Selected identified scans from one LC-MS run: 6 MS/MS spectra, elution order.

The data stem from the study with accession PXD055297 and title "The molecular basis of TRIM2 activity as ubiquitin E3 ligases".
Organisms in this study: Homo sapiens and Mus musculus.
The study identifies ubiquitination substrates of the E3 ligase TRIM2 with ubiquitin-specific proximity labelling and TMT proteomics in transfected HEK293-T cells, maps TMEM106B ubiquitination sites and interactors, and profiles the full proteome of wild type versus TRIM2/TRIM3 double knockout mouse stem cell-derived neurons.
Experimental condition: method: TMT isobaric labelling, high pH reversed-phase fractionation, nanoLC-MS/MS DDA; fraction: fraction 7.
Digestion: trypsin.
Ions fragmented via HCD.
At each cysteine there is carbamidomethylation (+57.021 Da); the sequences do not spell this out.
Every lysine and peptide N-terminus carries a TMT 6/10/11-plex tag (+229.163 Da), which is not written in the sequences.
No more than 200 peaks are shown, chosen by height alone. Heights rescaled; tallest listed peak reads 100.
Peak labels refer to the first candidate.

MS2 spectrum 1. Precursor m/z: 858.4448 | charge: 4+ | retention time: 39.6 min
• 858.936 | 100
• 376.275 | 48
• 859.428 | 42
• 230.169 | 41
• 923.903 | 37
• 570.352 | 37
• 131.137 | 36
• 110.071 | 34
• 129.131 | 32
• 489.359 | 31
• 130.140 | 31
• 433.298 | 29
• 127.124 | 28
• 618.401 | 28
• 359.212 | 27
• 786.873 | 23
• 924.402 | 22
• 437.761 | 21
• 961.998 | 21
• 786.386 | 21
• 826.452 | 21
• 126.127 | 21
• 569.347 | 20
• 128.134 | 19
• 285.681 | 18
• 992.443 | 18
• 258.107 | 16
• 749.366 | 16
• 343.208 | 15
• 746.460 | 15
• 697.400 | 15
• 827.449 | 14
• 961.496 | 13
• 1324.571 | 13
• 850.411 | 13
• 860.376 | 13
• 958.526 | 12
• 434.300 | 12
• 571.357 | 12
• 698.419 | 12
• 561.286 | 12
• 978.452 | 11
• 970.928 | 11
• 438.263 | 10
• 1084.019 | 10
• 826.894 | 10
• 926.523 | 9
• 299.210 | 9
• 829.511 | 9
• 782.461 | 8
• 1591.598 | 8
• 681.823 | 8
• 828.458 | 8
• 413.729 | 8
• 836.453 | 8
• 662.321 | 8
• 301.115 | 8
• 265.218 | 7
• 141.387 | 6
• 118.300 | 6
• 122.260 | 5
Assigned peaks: imm H at 110.071, reporter ion at 126.127, reporter ion at 127.124, reporter ion at 128.134, reporter ion at 129.131, reporter ion at 130.140, reporter ion at 131.137, cleaved tag at 230.169, internal-ADA at 258.107, y3^2+ at 285.681, internal-NAD at 301.115, b1 at 359.212, y1 at 376.275, y2 at 433.298, y2 isotope at 434.300, b3 at 569.347, y3 at 570.352, y3 isotope at 571.357, y10^2+ at 681.823, b4 at 697.400, b5 at 826.452, b5 isotope at 827.449, b5 2nd isotope at 828.458, y5 at 836.453
Candidates:
1. EPIQEVNADANVGSGKPGEENEHHGK selected as M+1 (probable, 85%)
Molecular formula: C137[13C]12H236N39[15N]3O50; Explained intensity: 46%; Bond coverage: 9 of 25; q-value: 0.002; Protein match: Cytoskeleton-associated protein 2 (Ckap2, Q3V1H1); Location: 517-542; Stretches of unproven order: P2-I3, V6-K16, P17-N21, E22-H23

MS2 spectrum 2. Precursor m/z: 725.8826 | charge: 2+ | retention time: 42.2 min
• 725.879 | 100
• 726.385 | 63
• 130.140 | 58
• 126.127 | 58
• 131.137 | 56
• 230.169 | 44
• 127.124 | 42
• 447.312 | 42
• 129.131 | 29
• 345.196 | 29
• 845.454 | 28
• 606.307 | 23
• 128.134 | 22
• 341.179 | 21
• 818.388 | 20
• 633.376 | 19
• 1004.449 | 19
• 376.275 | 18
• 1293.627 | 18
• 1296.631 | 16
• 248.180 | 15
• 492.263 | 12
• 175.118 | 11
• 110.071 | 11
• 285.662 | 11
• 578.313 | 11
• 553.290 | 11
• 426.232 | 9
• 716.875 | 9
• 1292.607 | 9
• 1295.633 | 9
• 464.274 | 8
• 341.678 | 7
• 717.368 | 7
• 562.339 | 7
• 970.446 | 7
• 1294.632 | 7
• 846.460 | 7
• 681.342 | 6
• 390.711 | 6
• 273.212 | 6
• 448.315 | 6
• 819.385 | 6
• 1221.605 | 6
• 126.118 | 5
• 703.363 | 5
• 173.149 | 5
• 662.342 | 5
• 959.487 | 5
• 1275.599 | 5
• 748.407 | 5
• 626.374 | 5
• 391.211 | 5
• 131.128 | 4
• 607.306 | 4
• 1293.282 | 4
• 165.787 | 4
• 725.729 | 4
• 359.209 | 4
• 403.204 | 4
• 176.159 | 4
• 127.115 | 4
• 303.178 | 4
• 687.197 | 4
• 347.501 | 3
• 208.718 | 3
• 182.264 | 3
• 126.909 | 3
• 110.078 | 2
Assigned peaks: reporter ion at 126.118, reporter ion at 126.127, reporter ion at 127.124, reporter ion at 128.134, reporter ion at 129.131, reporter ion at 130.140, reporter ion at 131.137, cleaved tag at 230.169, b1 at 345.196, y1 at 376.275, y2 at 447.312, y2 isotope at 448.315, a2 at 464.274, b2 at 492.263, y3 at 562.339, a3 at 578.313, b3 at 606.307, b3 isotope at 607.306, y4 at 633.376, b4 at 703.363, precursor-H2O^2+ at 716.875, precursor^2+ at 725.879, precursor^2+ isotope at 726.385, y5 at 748.407, b5 at 818.388, b5 isotope at 819.385, y6 at 845.454, y6 isotope at 846.460, b7 at 1004.449
Candidates:
1. DFNPDADAK (confident, 99%)
Molecular formula: C58[13C]8H101N13[15N]2O21; Explained intensity: 73%; Bond coverage: 8 of 8; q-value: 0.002; Stretches of unproven order: none

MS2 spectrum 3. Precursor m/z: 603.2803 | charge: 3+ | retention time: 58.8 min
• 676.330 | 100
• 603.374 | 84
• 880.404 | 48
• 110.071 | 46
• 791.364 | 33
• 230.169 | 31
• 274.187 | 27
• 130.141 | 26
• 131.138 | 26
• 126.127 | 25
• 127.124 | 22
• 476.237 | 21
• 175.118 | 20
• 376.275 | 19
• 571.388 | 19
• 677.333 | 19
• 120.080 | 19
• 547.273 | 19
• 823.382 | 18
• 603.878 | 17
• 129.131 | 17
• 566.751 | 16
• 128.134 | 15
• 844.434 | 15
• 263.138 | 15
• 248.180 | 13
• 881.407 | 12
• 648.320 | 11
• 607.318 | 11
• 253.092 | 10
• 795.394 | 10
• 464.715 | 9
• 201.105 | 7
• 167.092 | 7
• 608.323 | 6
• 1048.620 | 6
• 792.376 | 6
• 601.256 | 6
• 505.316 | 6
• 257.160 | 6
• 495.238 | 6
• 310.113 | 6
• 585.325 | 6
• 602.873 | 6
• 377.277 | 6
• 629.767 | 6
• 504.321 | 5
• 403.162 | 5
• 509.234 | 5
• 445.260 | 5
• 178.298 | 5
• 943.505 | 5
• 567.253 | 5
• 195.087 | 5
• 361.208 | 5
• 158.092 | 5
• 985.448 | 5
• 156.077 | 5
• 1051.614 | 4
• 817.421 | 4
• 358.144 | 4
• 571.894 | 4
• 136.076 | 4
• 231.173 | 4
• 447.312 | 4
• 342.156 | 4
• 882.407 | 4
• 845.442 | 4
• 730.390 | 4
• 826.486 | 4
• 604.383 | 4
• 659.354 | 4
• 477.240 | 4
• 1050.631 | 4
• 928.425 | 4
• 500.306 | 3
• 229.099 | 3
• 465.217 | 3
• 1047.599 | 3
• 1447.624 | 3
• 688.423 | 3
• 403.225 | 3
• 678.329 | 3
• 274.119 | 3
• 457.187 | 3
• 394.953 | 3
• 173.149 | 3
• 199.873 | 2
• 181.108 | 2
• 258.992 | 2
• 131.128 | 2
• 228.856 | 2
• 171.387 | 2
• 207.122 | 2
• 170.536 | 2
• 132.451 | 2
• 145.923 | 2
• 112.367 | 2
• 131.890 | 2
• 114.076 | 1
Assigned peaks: imm H at 110.071, imm F at 120.080, reporter ion at 126.127, reporter ion at 127.124, reporter ion at 128.134, reporter ion at 129.131, reporter ion at 130.141, reporter ion at 131.138, y1-NH3 at 158.092, internal-GH-CO at 167.092, y1 at 175.118, internal-GH at 195.087, cleaved tag at 230.169, cleaved tag isotope at 231.173, internal-HD at 253.092, y2-NH3 at 257.160, internal-S[-18.0106]GF at 274.119, y2 at 274.187, internal-GHD at 310.113, internal-FGH at 342.156, b1 at 361.208, internal-S[-18.0106]GFE at 403.162, y3 at 403.225, y8^2+ at 464.715, y8^2+ isotope at 465.217, b2 at 476.237, b2 isotope at 477.240, b7^2+ at 509.234, b3 at 547.273, b8^2+ at 566.751, b8^2+ isotope at 567.253, b9^2+ at 601.256, y5 at 607.318, y5 isotope at 608.323, b10^2+ at 629.767, y6 at 676.330, y6 isotope at 677.333, y7 at 791.364, b5 at 823.382, b6 at 880.404, b6 isotope at 881.407, b6 2nd isotope at 882.407, y8 at 928.425, y9 at 985.448, y13 at 1447.624
Candidates:
1. MDAEFGHDS[-18.0106]GFEVR (probable, 90%)
Molecular formula: C76[13C]4H115N20[15N]O25S; Explained intensity: 65%; Bond coverage: 12 of 13; Protein match: Amyloid-beta precursor protein (App, P12023); Location: 671-684; Stretches of unproven order: E4-F5

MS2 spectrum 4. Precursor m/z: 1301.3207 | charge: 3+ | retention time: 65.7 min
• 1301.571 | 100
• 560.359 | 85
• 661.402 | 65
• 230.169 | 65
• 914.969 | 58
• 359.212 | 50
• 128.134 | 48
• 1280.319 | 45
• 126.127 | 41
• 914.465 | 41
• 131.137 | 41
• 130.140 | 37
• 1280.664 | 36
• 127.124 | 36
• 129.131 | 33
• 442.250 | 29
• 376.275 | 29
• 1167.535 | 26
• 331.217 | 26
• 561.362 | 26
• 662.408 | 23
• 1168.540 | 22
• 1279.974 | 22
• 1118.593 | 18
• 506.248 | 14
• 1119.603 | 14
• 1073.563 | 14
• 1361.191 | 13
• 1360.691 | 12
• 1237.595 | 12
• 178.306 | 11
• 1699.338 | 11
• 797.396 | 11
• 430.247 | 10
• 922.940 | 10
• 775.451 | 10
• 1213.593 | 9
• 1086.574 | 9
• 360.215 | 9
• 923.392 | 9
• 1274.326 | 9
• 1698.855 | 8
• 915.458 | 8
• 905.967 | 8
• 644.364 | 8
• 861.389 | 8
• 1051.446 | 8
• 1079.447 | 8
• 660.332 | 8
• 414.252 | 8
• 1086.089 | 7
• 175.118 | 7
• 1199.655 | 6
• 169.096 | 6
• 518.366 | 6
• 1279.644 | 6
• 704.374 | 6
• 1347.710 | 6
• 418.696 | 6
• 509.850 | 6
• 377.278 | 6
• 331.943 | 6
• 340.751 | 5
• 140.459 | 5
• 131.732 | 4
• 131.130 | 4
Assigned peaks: reporter ion at 126.127, reporter ion at 127.124, reporter ion at 128.134, reporter ion at 129.131, reporter ion at 130.140, reporter ion at 131.137, cleaved tag at 230.169, a1 at 331.217, b1 at 359.212, b1 isotope at 360.215, y1 at 376.275, y1 isotope at 377.278, b2-CH4SO at 442.250, b2 at 506.248, y3 at 560.359, y3 isotope at 561.362, y5 at 775.451, b6-CH4SO at 797.396, b6 at 861.389, y8 at 1118.593, y8 isotope at 1119.603, y20^2+ at 1199.655, b10-CH4SO at 1213.593
Candidates:
1. EM[+15.9949]PGSNIESSPEVEERPAVLSALDQSQSQPSK selected as M+1 (probable, 85%)
Molecular formula: C158[13C]8H272N42[15N]2O61S; Explained intensity: 48%; Bond coverage: 8 of 31; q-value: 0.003; Protein match: Serine/arginine repetitive matrix protein 2 (Srrm2, Q8BTI8); Location: 1221-1252; Stretches of unproven order: P3-N6, I7-E12, V13-D24, Q25-Q27, S28-Q29, P30-S31

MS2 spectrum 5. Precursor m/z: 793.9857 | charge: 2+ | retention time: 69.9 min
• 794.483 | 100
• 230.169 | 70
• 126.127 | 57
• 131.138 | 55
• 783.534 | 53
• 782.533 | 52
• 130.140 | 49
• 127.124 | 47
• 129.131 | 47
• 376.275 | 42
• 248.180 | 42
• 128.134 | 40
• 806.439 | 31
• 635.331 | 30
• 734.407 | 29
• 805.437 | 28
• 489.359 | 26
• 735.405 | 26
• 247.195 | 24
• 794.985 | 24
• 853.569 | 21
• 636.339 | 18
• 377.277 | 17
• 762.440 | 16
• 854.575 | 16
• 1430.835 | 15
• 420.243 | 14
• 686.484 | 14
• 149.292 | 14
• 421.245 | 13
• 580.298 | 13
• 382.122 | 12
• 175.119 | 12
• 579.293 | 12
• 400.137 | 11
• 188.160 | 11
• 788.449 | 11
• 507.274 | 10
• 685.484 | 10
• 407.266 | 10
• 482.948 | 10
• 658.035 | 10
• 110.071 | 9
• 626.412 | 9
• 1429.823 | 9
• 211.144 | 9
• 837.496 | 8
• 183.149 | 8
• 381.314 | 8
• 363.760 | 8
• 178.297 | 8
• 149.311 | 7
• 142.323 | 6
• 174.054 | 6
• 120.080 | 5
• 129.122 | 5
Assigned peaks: reporter ion at 126.127, reporter ion at 127.124, reporter ion at 128.134, reporter ion at 129.131, reporter ion at 130.140, reporter ion at 131.138, cleaved tag at 230.169, y1 at 376.275, y1 isotope at 377.277, internal-PPVL at 407.266, b1 at 420.243, y2 at 489.359, b2 at 507.274, b3 at 635.331, b3 isotope at 636.339, y4 at 685.484, b4 at 734.407, b4 isotope at 735.405, y5 at 782.533, b5 at 805.437, y6 at 853.569, y6 isotope at 854.575
Candidates:
1. W[+3.9949]SQVAPPVLK (probable, 90%)
Molecular formula: C69[13C]8H125N15[15N]2O18; Explained intensity: 56%; Bond coverage: 8 of 9; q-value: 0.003; Stretches of unproven order: P7-V8

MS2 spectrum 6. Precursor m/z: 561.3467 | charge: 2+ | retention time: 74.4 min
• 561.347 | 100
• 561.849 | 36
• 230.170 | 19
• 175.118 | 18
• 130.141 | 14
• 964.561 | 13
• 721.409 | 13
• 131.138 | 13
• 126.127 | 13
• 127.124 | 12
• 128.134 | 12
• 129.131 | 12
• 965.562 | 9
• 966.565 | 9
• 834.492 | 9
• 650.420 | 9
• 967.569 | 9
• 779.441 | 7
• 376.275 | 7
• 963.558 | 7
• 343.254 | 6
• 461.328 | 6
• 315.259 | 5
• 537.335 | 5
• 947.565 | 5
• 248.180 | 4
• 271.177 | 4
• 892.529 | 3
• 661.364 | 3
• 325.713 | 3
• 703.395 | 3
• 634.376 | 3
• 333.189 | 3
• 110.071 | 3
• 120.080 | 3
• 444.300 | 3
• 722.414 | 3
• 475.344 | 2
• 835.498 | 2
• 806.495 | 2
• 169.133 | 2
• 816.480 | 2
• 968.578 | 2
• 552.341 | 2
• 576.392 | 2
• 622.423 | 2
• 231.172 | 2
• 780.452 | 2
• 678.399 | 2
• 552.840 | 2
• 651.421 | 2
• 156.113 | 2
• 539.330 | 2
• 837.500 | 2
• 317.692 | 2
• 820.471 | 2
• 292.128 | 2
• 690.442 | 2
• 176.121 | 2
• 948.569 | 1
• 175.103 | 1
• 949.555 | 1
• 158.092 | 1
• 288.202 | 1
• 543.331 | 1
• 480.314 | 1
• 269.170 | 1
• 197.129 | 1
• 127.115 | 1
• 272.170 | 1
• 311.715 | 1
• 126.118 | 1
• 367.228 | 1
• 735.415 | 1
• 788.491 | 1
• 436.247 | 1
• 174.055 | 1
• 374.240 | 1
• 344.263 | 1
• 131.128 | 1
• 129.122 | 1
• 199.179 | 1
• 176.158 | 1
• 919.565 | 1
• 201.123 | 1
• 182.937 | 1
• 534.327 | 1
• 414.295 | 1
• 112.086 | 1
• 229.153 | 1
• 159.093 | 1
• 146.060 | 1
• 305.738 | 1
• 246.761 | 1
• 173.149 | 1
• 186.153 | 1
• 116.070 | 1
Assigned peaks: imm R-NH3 at 112.086, reporter ion at 126.118, reporter ion at 126.127, reporter ion at 127.124, reporter ion at 128.134, reporter ion at 129.131, reporter ion at 130.141, reporter ion at 131.138, y1-NH3 at 158.092, imm W at 159.093, y1 at 175.118, y1 isotope at 176.121, cleaved tag at 230.170, cleaved tag isotope at 231.172, y2-NH3 at 271.177, y2 at 288.202, a1 at 315.259, b1 at 343.254, b2 at 444.300, precursor-H2O^2+ at 552.341, precursor-H2O^2+ isotope at 552.840, precursor^2+ at 561.347, precursor^2+ isotope at 561.849, b3 at 634.376, y5-NH3 at 661.364, y5 at 678.399, b4-H2O at 703.395, b4 at 721.409, b4 isotope at 722.414, y6 at 779.441, a5 at 806.495, b5-H2O at 816.480, b5 at 834.492, b5 isotope at 835.498
Candidates:
1. ITW[+3.9949]SIIR (probable, 90%)
Molecular formula: C49[13C]4H89N12[15N]O13; Explained intensity: 68%; Bond coverage: 6 of 6; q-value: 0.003; Stretches of unproven order: none